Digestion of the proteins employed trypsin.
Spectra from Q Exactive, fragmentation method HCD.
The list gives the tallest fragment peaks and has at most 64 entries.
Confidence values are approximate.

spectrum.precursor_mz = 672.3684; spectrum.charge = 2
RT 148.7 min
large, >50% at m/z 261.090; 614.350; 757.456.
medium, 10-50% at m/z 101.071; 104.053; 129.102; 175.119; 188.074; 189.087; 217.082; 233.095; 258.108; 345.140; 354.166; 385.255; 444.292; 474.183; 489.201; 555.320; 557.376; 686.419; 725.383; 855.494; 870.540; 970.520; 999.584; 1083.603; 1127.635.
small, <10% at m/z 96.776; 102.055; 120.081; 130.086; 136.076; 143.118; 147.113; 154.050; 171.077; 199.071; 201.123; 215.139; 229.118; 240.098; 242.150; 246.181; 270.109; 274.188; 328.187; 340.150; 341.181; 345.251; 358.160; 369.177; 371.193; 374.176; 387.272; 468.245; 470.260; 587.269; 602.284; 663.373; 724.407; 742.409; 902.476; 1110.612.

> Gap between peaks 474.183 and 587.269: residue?
Observed 113.086, residue mass 113.084, matched to leucine or isoleucine (L/I).

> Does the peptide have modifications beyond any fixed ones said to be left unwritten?
Negative.

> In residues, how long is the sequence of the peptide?
12 residues long.

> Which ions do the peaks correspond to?
y1 (175.119), y2 (274.188), y3 (387.272), y4 (444.292), y5 (557.376), y6 (686.419), y7 (757.456), y8 (870.540), y9 (999.584), y10 (1127.635), b2 (217.082), b3 (345.140), b4 (474.183), b5 (587.269), y10-NH3 (1110.612), y10-H2O^2+ (555.320), b2-H2O (199.071), a2 (189.087), int. QEL (371.193), imm(Q) (101.071), imm(E) (102.055)

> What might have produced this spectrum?
SEQELAELGIVR (prob. 0.90)

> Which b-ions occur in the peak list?
b2, b3, b4 and b5.

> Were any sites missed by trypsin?
No.